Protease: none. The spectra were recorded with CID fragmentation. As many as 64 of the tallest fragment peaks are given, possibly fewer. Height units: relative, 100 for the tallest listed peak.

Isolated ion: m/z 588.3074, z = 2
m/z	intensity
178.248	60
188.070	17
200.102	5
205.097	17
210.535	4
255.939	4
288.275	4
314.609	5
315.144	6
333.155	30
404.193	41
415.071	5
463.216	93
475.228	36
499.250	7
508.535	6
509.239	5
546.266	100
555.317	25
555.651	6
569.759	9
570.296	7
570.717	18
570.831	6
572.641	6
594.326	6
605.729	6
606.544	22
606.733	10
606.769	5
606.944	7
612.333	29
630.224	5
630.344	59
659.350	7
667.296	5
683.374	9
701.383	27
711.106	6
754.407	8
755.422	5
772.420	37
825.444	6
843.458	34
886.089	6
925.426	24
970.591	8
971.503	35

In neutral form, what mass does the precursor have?
Computed: 1174.600 Da. Method: (m/z − 1.00728) × 2.

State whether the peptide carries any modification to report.
Modifications to report: none.

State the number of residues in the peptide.
Number of residues: 12.

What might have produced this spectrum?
{"SVASTAIAAAQW": 0.99}

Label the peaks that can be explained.
205.097 y1 | 333.155 y2 | 404.193 y3 | 475.228 y4 | 546.266 y5 | 659.350 y6 | 630.344 b7 | 701.383 b8 | 772.420 b9 | 843.458 b10 | 315.144 y2-H2O | 499.250 b6-H2O | 612.333 b7-H2O | 683.374 b8-H2O | 754.407 b9-H2O | 825.444 b10-H2O | 200.102 int. AQ

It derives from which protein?
RNA-binding protein 5 (RBM5, P52756), residues 332 to 343 (not unique: other genes encoding it, 1).